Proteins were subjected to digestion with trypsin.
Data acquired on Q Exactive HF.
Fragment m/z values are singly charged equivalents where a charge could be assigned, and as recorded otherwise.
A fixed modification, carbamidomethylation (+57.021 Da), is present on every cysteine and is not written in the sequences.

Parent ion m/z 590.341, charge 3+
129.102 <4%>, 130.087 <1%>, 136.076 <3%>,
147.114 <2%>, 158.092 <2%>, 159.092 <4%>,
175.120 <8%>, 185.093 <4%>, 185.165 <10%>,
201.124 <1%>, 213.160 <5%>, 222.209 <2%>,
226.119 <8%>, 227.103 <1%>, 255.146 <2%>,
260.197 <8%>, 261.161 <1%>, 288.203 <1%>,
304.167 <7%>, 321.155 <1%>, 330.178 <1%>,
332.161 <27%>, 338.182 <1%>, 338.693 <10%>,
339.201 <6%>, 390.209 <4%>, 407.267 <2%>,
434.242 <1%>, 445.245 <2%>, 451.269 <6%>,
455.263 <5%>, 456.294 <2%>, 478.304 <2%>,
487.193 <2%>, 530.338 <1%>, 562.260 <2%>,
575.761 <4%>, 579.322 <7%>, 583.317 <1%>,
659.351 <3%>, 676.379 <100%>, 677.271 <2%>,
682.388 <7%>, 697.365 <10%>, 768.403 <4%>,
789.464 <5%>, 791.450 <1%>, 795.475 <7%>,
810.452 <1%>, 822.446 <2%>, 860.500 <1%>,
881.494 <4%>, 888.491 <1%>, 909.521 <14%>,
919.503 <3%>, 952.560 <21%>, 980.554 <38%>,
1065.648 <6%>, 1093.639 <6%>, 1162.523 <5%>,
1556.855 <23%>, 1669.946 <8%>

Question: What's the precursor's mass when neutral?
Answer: It is 1768.001 Da, since (m/z − 1.00728) × 3 gives that value.

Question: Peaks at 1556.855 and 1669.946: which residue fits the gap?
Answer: Gap 113.091: leucine or isoleucine (L/I), residue mass 113.084.

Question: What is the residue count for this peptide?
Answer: A total of 15 residues.

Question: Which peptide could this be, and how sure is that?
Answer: VLSRPEINALPQIYR
Certainty: 0.99

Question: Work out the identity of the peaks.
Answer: 676.379 [y5], 980.554 [b9], 1556.855 [y13], 952.560 [a9], 909.521 [b8], 338.693 [y5^2+], 185.165 [a2], 175.120 [y1], 1669.946 [y14], 226.119 [PQ internal], 795.475 [b7], 579.322 [y4], 682.388 [b6], 1065.648 [a10], 1093.639 [b10], 339.201 [LPQ internal], 451.269 [y3], 789.464 [y6], 455.263 [b8^2+], 213.160 [b2], 659.351 [y5-17], 136.076 [imm. Y], 158.092 [y1-17], 456.294 [b4], 201.124 [LS internal], 330.178 [y5-17^2+], 860.500 [y7], 227.103 [PE internal], 321.155 [y2-17], 434.242 [y3-17], 338.182 [y2]

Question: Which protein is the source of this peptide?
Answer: Prohibitin (BJF96_g7545, A0A2J8BWU3), residues 125 to 139.

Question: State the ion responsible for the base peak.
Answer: Assignment for m/z 676.379: y5, i.e. the last 5 residues (PQIYR), charge 1+.